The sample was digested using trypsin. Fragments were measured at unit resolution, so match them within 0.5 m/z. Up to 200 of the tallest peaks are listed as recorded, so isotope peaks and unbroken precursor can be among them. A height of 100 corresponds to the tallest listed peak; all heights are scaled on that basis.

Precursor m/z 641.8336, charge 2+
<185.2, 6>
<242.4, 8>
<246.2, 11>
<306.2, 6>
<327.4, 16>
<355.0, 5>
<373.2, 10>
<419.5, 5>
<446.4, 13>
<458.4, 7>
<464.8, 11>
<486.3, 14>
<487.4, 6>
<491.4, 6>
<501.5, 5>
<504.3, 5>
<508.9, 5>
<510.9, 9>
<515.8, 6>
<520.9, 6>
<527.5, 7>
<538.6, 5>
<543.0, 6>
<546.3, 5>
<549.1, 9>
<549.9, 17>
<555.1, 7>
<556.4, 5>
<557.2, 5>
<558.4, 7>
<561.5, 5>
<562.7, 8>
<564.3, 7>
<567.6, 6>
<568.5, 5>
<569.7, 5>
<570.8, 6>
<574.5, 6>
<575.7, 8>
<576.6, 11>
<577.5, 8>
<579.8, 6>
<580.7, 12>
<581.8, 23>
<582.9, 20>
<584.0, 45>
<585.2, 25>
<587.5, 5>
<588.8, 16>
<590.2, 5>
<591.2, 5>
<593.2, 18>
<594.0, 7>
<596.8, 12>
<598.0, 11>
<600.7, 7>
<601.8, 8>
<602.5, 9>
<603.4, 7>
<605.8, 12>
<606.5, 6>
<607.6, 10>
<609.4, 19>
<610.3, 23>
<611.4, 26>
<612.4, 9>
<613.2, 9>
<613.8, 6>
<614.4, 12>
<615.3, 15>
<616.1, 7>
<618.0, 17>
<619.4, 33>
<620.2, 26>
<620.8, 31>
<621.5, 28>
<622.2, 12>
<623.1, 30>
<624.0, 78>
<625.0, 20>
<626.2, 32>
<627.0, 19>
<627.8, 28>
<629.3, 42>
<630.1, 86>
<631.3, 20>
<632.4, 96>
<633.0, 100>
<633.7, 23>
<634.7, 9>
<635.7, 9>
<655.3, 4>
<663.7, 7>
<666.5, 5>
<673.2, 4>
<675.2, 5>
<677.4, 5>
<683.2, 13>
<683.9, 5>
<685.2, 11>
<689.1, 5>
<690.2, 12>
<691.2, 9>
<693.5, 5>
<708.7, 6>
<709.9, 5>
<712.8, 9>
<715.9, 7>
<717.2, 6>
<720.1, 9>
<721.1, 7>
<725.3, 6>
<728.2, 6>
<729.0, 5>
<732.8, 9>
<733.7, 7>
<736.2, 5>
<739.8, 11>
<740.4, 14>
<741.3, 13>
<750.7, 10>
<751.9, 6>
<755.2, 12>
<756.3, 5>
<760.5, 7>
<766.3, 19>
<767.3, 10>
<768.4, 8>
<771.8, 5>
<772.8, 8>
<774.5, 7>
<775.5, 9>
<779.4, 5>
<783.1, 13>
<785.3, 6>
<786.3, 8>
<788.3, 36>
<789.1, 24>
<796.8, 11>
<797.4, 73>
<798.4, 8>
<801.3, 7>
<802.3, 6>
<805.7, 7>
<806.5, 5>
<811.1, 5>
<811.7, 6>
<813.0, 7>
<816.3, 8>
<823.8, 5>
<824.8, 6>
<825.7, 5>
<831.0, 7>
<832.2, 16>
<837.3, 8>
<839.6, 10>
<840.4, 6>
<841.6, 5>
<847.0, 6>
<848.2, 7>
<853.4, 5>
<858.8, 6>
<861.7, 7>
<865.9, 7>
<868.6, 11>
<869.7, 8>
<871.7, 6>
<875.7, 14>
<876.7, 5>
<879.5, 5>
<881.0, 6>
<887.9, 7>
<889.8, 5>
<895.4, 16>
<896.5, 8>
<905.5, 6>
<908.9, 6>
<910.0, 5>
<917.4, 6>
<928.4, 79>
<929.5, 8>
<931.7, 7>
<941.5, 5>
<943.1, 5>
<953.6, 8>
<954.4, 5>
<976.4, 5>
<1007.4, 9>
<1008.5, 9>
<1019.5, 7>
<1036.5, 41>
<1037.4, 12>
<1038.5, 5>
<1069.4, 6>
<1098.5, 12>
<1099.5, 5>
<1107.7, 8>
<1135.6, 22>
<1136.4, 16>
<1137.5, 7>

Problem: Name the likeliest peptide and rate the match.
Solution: IAGLMGFM[Oxidation]GLEK
Assignment confidence: 0.99

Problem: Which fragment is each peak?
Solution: precursor-H2O++ 633.0, y8 928.4, y7 797.4, y5 593.2, y10++ 549.9, y6 740.4, b5 486.3, y4 446.4, y10 1098.5, b7 690.2, b10 1007.4, b8 837.3, y7 iso1 798.4, y8 iso1 929.5, b2 185.2, y10 iso1 1099.5, y7-H2O 779.4

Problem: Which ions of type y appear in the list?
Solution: y4, y5, y6, y7, y8 and y10.

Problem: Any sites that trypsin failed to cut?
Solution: No site was missed.